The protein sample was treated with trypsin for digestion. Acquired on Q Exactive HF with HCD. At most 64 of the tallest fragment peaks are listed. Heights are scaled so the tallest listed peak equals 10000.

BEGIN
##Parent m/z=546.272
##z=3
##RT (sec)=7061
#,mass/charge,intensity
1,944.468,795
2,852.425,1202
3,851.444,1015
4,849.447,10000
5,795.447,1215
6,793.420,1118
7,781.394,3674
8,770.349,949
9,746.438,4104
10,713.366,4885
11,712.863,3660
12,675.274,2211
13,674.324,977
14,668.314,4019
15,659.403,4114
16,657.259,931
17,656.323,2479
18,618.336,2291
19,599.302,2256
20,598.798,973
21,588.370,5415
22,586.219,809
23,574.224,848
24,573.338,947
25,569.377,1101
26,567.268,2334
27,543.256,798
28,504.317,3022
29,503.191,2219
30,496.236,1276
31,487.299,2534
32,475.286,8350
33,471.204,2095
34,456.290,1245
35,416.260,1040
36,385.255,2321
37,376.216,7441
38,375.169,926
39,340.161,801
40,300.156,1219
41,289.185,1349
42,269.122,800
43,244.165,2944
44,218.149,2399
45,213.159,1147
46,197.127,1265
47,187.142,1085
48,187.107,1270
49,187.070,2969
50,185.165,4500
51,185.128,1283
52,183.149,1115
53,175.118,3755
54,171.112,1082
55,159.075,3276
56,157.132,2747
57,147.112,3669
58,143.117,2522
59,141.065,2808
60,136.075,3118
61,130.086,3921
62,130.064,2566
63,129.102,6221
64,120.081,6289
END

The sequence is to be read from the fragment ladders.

The precursor appears at m/z 546.272 with charge 3+; its neutral mass is 1635.794 Da.

The y-ion series, read from the C-terminus, with a start of 19.018 (water plus a proton):
y1 147.112: +128.094 = K
y2 218.149: +71.037 = A
y3 289.185: +71.036 = A
y4 376.216: +87.031 = S
y5 475.286: +99.070 = V
y6 588.370: +113.084 = L/I
y7 659.403: +71.033 = A
y8 746.438: +87.035 = S
y9 849.447: +103.009 = C
Gap from the last y ion to MH+: 787.35 = an unassigned stretch

Here is the b series, read from the N-terminus and starting from a proton (1.007):
b ion 187.070: +186.063 = a mass that would fit W, or A + D, or E + G
b ion 503.191: +316.121 = an unassigned stretch
b ion 574.224: +71.033 = A
b ion 675.274: +101.050 = T

Across the two ladders, b 675.274 to the complement of y 849.447: 113.09 = L/I

Reading, N- to C-terminus: [186.063 Da][316.121 Da]ATLCSALVSAAK (unresolved stretches are given as masses). Any L could be I.

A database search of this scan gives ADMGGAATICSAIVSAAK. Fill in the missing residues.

AD accounts for the 186.063 gap (calc. 186.064).
MGGA accounts for the 316.121 gap (calc. 316.121).
Its calculated mass is 1635.796 Da, and the precursor gives 1635.794.

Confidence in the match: 99%
What each peak is: 129.102 y1-H2O; 130.086 y1-NH3; 147.112 y1; 159.075 a2; 187.070 b2; 218.149 y2; 289.185 y3; 375.169 internal ICSA; 376.216 y4; 475.286 y5; 503.191 b6; 574.224 b7; 588.370 y6; 657.259 b8-H2O; 659.403 y7; 675.274 b8; 746.438 y8; 770.349 b9-H2O; 849.447 y9